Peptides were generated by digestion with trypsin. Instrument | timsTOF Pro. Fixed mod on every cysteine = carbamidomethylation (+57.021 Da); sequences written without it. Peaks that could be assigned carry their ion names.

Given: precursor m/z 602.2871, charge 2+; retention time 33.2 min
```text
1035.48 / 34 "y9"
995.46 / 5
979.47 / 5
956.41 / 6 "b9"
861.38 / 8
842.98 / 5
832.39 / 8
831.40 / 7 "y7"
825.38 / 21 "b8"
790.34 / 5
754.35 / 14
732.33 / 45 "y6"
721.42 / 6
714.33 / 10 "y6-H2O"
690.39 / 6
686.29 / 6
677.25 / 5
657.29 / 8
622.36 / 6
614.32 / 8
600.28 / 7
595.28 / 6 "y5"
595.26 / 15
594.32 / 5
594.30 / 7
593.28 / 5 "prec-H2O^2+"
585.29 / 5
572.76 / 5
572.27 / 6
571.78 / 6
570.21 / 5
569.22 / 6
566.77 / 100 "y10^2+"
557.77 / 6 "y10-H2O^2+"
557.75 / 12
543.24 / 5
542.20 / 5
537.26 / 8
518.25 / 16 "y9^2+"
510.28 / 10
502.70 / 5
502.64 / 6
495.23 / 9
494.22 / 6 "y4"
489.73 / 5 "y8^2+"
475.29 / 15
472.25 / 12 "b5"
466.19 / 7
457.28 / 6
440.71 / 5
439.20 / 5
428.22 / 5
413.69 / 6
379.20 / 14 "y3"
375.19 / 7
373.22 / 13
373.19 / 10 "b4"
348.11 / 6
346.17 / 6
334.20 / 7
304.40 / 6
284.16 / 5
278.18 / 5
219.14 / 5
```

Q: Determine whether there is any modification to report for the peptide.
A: None.

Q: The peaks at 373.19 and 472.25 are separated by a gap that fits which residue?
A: The gap equals 99.06 and corresponds to valine (V), which has a residue mass of 99.07.

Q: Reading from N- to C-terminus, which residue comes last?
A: K (lysine).

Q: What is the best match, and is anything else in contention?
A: APGFVHTDMTK (99%)

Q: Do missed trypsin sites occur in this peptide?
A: No missed cleavages.

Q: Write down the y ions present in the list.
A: y3, y4, y5, y6, y7, y8, y9 and y10.

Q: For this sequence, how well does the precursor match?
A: Expected m/z 602.2950; deviation -13.1 ppm.